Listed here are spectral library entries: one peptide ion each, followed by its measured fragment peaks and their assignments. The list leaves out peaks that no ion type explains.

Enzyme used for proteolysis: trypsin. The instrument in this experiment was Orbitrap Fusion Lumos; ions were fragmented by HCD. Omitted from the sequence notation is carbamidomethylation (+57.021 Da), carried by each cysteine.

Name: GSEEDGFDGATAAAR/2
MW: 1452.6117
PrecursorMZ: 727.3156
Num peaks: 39
120.081 17 Imm-F
127.051 24 b2-H2O
129.066 4 internal GA
145.061 11 b2
175.119 24 y1
189.088 6 internal SE-CO
199.072 14 internal SE-H2O
217.083 13 internal SE
227.067 5 internal ED-H2O
231.098 8 internal EE-CO
241.083 21 internal EE-H2O
244.094 5 internal DGA
245.078 6 internal ED
246.157 12 y2
256.094 36 b3-H2O
259.093 19 internal EE
274.104 10 b3
315.167 25 internal ATAA
317.194 13 y3
328.115 5 internal SEE-H2O
346.125 5 internal SEE
356.110 12 internal EED-H2O
374.120 5 internal EED
385.137 7 b4-H2O
388.232 17 y4
489.280 30 y5
500.163 7 b5-H2O
557.186 4 b6-H2O
560.317 13 y6
617.339 100 y7
714.354 5 y8-H2O
732.366 99 y8
879.435 35 y9
918.448 4 y10-H2O
936.456 86 y10
1033.472 6 y11-H2O
1051.484 71 y11
1162.515 9 y12-H2O
1180.527 25 y12
Conf.: 99%

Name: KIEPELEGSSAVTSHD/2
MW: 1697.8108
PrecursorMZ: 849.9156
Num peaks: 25
224.176 10 b2-H2O
242.187 13 b2
271.104 83 y2
340.187 22 internal IEP
353.219 38 b3-H2O
358.137 47 y3
371.230 53 b3
459.184 48 y4
469.229 17 internal IEPE
558.253 20 y5
629.289 13 y6
664.804 10 y13 2+
716.319 14 y7
803.353 13 y8
860.376 54 y9
989.419 35 y10
1102.503 26 y11
1141.578 17 b11
1231.540 13 y12
1240.652 11 b12
1310.584 14 y13-H2O
1328.598 100 y13
1428.727 12 b14
1439.633 12 y14-H2O
1457.639 16 y14
Conf.: 99%

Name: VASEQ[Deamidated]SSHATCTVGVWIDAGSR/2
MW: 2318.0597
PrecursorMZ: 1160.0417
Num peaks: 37
143.118 6 a2
158.093 7 y1-NH3
159.092 5 Imm-W
171.113 9 b2
175.119 23 y1
240.135 8 b3-H2O
258.145 9 b3
319.173 10 y3
328.114 5 internal SEQ[Deamidated]-H2O
346.125 7 internal SEQ[Deamidated]
369.177 7 b4-H2O
387.188 5 b4
390.210 100 y4
505.238 25 y5
618.322 13 y6
799.364 18 a8
804.401 39 y7
809.345 13 b8-H2O
827.353 17 b8
870.400 8 a9
898.391 17 b9
903.472 8 y8
960.492 44 y9
981.424 5 b10-H2O
999.432 8 b10
1059.562 16 y10
1151.533 11 p-NH3 2+
1242.500 7 b12-H2O
1320.640 24 y12
1404.670 6 y13-NH3
1416.609 7 b14
1421.687 51 y13
1474.707 5 y14-H2O
1492.725 46 y14
1629.776 18 y15
1716.826 8 y16
1803.849 6 y17
Conf.: 99%

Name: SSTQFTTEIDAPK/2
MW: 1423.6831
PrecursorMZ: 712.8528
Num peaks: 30
129.103 8 y1-H2O
147.113 9 y1
175.071 7 b2
212.103 7 internal TQ-H2O
230.114 21 internal TQ
244.166 45 y2
258.109 16 b3-H2O
315.203 22 y3
386.168 19 b4-H2O
404.178 31 b4
430.230 17 y4
523.254 7 a5
533.238 10 b5-H2O
543.315 14 y5
551.247 32 b5
575.294 15 y10 2+
616.813 49 y11-H2O 2+
625.818 53 y11 2+
634.283 7 b6-H2O
652.293 15 b6
672.359 15 y6
703.845 69 p-H2O 2+
773.407 41 y7
874.454 94 y8
882.384 8 b8
995.473 11 b9
1021.522 100 y9
1110.496 14 b10
1149.583 20 y10
1181.537 23 b11
Conf.: 99%